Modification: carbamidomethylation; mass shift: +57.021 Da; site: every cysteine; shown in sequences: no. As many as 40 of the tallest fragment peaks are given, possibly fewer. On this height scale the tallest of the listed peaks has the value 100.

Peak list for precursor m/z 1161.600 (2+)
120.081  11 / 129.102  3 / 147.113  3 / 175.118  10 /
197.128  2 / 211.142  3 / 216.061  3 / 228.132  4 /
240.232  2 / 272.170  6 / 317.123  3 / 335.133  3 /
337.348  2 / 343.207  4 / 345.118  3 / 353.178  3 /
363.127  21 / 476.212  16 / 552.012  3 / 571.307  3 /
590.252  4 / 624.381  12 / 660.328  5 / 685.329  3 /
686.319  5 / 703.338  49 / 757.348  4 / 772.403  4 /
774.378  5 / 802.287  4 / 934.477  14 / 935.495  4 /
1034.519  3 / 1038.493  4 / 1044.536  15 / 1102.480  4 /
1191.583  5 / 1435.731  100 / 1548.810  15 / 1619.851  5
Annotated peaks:
* 120.081 = F immonium
* 175.118 = y1
* 211.142 = internal LP
* 216.061 = b2
* 228.132 = internal LN
* 272.170 = y2
* 335.133 = a3
* 343.207 = y3
* 345.118 = b3-H2O
* 363.127 = b3
* 476.212 = b4
* 590.252 = b5
* 624.381 = y6
* 685.329 = b6-H2O
* 686.319 = b6-NH3
* 703.338 = b6
* 757.348 = b7-NH3
* 774.378 = b7
* 1044.536 = y10
* 1435.731 = y13
* 1548.810 = y14
* 1619.851 = y15
Ranking:
#1 [Carbamyl]-N[Deamidated]GFLNLALPFFGFSEPLAAPR | 99%
Modifications: carbamylation on the N-terminus and deamidation on N1
Elemental formula: C111H160N26O29
Theoretical neutral mass: 2321.1845 Da
Share of listed intensity explained: 81%
Cleavages seen: 12 of 20
Source protein: Ubiquitin-like modifier-activating enzyme 1 (UBA1, P22314)
Position in protein: 924-944
Taxon: Homo sapiens
Observed mass: 2321.185 Da
Stretches of unproven order: N1-G2, P9-F11, G12-E15, P16-A18

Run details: Sampled organism(s): Homo sapiens. Sample conditions: run type: fraction series; strain: HEK293; material: cells; dose: 1 mg peptide; fraction: 01. Digestion of the proteins employed trypsin. These are HCD spectra.